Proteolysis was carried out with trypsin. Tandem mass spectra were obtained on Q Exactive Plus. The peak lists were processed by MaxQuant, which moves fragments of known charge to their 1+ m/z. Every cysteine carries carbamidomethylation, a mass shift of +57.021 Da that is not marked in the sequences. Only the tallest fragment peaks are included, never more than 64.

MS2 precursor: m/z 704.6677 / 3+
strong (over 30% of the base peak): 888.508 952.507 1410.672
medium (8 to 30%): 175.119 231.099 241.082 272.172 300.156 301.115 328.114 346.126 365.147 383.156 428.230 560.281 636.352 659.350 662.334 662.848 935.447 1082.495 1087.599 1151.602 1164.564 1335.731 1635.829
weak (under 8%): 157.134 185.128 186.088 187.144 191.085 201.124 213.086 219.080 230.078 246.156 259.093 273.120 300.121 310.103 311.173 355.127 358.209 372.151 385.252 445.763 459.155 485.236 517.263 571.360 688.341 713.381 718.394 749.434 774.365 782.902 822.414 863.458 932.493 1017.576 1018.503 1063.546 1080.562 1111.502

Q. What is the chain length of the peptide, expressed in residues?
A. 19 residues long.

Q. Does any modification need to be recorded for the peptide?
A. Yes, it carries oxidation on M14.

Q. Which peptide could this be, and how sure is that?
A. EESMANDAIAQPHM[Oxidation]SVIPR
Estimated confidence: 0.99
Alternatives: none

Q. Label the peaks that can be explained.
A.
157.134: internal-AI-CO
175.119: y1
185.128: internal-AI
186.088: internal-AN
191.085: internal-SM-CO
219.080: internal-SM
230.078: internal-ND
231.099: a2
241.082: b2-H2O
259.093: b2
272.172: y2
300.156: internal-DAI
301.115: internal-AND
328.114: b3-H2O
346.126: b3
372.151: internal-ANDA
385.252: y3
428.230: y7^2
459.155: b4-H2O
571.360: y5
718.394: y6
782.902: y14^2
888.508: y8-CH4SO
952.507: y8
1063.546: y9-NH3
1080.562: y9
1087.599: y10-CH4SO
1151.602: y10
1335.731: y12
1635.829: y15

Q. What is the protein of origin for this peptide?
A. Poly(A) polymerase I (pcnB, A0A4Q2EAC4), residues 25 to 43.

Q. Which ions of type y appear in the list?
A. y1, y2, y3, y5, y6, y7, y8, y9, y10, y12, y14 and y15.